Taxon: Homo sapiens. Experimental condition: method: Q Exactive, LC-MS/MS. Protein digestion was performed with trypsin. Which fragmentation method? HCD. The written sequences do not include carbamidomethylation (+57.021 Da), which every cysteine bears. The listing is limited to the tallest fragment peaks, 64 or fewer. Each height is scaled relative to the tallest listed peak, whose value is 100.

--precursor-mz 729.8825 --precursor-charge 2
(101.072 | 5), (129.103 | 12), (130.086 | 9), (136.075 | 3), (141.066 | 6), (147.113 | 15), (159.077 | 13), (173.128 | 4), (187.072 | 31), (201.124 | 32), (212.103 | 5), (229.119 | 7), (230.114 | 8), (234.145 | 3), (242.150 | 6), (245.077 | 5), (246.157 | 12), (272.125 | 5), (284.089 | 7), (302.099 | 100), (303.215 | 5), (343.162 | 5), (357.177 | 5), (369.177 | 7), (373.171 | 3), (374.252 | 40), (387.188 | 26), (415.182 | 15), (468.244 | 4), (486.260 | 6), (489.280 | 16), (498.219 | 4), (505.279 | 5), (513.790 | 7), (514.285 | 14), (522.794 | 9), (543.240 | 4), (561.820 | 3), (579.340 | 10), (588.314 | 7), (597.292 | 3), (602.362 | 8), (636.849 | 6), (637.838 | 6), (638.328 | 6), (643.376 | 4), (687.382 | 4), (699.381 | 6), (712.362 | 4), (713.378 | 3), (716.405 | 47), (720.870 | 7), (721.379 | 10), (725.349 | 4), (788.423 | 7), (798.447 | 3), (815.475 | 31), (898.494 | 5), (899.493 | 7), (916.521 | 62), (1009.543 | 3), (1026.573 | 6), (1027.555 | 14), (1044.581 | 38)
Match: GEDIQTVNIDARK
Confidence: 99%
Elemental formula: C60H103N19O23; Monoisotopic mass: 1457.7474 Da; Precursor mass error: +2.1 ppm; Explained intensity: 84%; Organism: Homo sapiens; Neutral mass: 1457.750 Da; Residues whose order the peaks leave open: G1-E2
Ions assigned:
| m/z | ion |
|---|---|
| 101.072 | immonium Q |
| 129.103 | y1-H2O |
| 130.086 | y1-NH3 |
| 147.113 | y1 |
| 159.077 | a2 |
| 173.128 | internal TV-CO |
| 187.072 | b2 |
| 201.124 | internal TV |
| 212.103 | internal QT-H2O |
| 229.119 | internal DI |
| 230.114 | internal QT |
| 242.150 | internal IQ |
| 245.077 | internal ED |
| 284.089 | b3-H2O |
| 302.099 | b3 |
| 303.215 | y2 |
| 343.162 | internal NID |
| 357.177 | internal DIQ |
| 374.252 | y3 |
| 387.188 | a4 |
| 415.182 | b4 |
| 489.280 | y4 |
| 513.790 | y9-H2O^2 |
| 514.285 | y9-NH3^2 |
| 522.794 | y9^2 |
| 543.240 | b5 |
| 579.340 | y10^2 |
| 602.362 | y5 |
| 636.849 | y11^2 |
| 699.381 | y6-NH3 |
| 716.405 | y6 |
| 720.870 | precursor-H2O^2 |
| 725.349 | b7-H2O |
| 798.447 | y7-NH3 |
| 815.475 | y7 |
| 899.493 | y8-NH3 |
| 916.521 | y8 |
| 1026.573 | y9-H2O |
| 1027.555 | y9-NH3 |
| 1044.581 | y9 |